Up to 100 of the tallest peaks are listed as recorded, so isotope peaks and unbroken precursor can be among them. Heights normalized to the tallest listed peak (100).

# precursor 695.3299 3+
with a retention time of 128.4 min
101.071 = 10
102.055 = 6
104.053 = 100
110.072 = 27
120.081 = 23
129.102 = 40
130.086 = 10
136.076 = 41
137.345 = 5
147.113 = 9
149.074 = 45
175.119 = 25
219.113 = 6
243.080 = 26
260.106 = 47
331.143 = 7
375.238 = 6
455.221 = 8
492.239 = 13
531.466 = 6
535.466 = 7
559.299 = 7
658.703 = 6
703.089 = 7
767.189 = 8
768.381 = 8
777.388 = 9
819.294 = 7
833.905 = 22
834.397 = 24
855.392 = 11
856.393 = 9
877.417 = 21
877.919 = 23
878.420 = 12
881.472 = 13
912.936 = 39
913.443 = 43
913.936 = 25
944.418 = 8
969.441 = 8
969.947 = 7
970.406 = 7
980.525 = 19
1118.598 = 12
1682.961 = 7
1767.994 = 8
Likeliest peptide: MQASN(deam)GETFHVLYLTTDR [0.90]
Modifications: deamidation on N5 | Formula: C90H138N24O31S | Calculated monoisotopic mass: 2082.9681 Da | Cleavages seen: 9 of 17 | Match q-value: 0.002 | Protein match: Semaphorin-7A (Sema7a, Q9QUR8) | Residues: 414-431
Matched peaks: Q immonium 101.071 | E immonium 102.055 | M immonium 104.053 | H immonium 110.072 | F immonium 120.081 | Y immonium 136.076 | y1 175.119 | b2-NH3 243.080 | b2 260.106 | b3 331.143 | y4 492.239 | y9++ 559.299 | y6 768.381 | y14++ 833.905 | y15++ 877.417 | y15++ isotope 877.919 | y15++ 2nd isotope 878.420 | y7 881.472 | y16++ 912.936 | y16++ isotope 913.443 | y16++ 2nd isotope 913.936 | y8 980.525

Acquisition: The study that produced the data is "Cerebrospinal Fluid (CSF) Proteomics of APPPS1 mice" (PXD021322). Source organism: Mus musculus. The sample: material: cerebrospinal fluid; time: adult. Peptides were generated by digestion with trypsin. Fragmentation by HCD; spectra measured on Q Exactive.